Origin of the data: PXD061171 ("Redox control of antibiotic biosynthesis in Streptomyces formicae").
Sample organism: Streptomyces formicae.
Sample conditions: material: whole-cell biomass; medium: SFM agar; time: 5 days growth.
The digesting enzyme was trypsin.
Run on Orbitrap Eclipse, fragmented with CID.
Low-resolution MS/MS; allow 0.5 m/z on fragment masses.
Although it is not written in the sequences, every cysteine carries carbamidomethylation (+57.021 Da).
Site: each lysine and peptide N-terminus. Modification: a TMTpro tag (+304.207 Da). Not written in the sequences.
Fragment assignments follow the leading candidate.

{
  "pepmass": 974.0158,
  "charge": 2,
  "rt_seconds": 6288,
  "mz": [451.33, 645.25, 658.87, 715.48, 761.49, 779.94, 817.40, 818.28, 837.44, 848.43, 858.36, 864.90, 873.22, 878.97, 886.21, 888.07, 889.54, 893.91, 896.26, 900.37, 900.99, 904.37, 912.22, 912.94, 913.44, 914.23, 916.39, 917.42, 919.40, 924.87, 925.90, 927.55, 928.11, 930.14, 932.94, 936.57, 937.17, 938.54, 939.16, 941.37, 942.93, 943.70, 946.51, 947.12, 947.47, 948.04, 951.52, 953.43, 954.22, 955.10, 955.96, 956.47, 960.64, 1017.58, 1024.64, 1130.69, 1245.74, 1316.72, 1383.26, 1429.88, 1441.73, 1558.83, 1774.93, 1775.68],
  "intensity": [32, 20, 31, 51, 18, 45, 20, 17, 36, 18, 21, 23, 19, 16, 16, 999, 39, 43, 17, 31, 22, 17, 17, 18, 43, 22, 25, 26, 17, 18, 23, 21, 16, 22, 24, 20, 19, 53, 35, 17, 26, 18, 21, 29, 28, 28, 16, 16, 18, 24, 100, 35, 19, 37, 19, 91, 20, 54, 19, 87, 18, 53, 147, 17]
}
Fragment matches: 761.49 b4, 889.54 b5 +Q, 946.51 b6 +G, 1017.58 b7 +A, 1130.69 b8 +I, 1316.72 b10 +DA, 1429.88 b11 +L, 1558.83 b12 +E, 1774.93 b14 +DT, 888.07 b14^2+
Rank 1: LETLQGAIDALEDTPG [tentative]; or LETIQGAIDALEDTPG [tentative]
The sequence fits with Ile and with Leu.
Observed mass: 1946.017 Da